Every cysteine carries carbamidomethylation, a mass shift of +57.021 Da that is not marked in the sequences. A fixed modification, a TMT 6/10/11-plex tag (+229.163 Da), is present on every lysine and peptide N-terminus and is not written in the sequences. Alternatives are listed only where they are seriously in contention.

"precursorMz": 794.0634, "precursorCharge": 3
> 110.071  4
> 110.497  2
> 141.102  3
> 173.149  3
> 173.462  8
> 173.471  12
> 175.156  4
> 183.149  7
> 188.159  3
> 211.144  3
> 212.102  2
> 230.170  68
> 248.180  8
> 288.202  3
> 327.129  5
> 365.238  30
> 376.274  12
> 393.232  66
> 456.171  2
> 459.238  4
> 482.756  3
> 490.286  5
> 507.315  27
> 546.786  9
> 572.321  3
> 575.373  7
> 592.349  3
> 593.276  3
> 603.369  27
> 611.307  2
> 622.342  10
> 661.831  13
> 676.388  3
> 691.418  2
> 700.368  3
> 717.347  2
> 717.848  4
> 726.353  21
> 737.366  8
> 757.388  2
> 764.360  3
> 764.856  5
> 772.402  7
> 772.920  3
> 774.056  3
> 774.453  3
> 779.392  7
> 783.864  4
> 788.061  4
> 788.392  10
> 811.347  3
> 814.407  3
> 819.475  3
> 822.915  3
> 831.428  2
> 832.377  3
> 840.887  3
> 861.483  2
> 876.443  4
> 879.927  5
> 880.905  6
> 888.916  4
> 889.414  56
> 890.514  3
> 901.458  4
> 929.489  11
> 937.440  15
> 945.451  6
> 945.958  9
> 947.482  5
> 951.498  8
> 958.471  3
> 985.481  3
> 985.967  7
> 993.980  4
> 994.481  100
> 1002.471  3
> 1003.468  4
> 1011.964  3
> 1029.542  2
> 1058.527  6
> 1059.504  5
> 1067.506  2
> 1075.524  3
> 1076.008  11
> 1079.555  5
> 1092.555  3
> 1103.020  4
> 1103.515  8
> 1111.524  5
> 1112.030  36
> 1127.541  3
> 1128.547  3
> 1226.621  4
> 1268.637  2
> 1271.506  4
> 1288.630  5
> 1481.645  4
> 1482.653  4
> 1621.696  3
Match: YPLPNDETEQARDDMK
P(correct): 99%
Other candidates: none
Elemental formula: C96[13C]8H164N24[15N]2O35S; Calculated mass: 2379.1782 Da; Mass error: -4.1 ppm; Backbone bonds with an ion: 14 of 15; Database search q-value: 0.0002; Observed mass: 2379.168 Da
Marked peaks: [(183.149, "internal PL-CO"), (211.144, "internal PL"), (212.102, "internal PN"), (230.170, "tag ion"), (327.129, "internal PND"), (365.238, "a1"), (376.274, "y1"), (393.232, "b1"), (456.171, "internal PNDE"), (482.756, "y6++"), (490.286, "b2"), (507.315, "y2"), (546.786, "y7++"), (575.373, "a3"), (593.276, "y13+++"), (603.369, "b3"), (611.307, "y8++"), (622.342, "y3"), (661.831, "y9++"), (717.347, "y10-H2O++"), (717.848, "y10-H2O++ isotope"), (726.353, "y10++"), (737.366, "y4"), (783.864, "y11++"), (788.061, "parent-H2O+++"), (788.392, "parent-NH3+++"), (832.377, "y12-NH3++"), (840.887, "y12++"), (876.443, "y5-NH3"), (879.927, "b13++"), (880.905, "y13-NH3++"), (889.414, "y13++"), (929.489, "b6"), (937.440, "b14++"), (945.958, "y14++"), (947.482, "y6-NH3"), (985.481, "y15-H2O++"), (985.967, "y15-NH3++"), (994.481, "y15++"), (1058.527, "b7"), (1092.555, "y7"), (1288.630, "b9")]

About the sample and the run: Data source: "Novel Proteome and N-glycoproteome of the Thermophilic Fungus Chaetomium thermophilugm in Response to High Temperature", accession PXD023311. The sample was prepared from Thermochaetoides thermophila. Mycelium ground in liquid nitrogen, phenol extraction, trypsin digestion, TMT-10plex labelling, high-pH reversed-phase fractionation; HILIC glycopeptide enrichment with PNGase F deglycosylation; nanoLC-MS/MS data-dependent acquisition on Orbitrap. Sample details: strain: CGMCC 3.17990; material: mycelium; medium: CCM medium; time: 3 days growth; temperature: 30, 50 and 55 °C mixed in one TMT set; fraction: 3. Proteolytic enzyme: trypsin. Instrument used: Q Exactive Plus. Fragmentation used: HCD.